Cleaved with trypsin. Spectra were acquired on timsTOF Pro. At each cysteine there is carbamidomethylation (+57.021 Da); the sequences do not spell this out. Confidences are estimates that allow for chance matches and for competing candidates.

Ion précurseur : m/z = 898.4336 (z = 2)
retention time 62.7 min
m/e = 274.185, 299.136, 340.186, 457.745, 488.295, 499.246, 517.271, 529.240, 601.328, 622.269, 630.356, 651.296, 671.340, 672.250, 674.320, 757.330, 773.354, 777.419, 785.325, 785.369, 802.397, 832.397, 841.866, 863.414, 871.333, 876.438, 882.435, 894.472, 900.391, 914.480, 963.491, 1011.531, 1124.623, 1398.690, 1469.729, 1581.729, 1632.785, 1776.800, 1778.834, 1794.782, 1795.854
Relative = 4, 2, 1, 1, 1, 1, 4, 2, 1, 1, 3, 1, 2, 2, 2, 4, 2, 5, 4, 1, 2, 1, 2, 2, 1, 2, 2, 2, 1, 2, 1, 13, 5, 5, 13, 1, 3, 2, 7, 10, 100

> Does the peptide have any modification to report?
No, there is none to report.

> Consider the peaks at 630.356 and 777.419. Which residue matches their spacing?
The two peaks differ by 147.063; this matches phenylalanine (F), residue mass 147.068.

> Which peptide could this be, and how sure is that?
YYAGGCLPHFIQDVR (very high, 99%)

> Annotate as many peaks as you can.
* 274.19 = y2
* 299.14 = a2
* 457.75 = y7 2+
* 517.27 = y4
* 630.36 = y5
* 671.34 = y11 2+
* 672.25 = b6
* 757.33 = a7
* 777.42 = y6
* 785.33 = b7
* 914.48 = y7
* 1011.53 = y8
* 1124.62 = y9
* 1398.69 = y12
* 1469.73 = y13
* 1632.79 = y14
* 1795.85 = p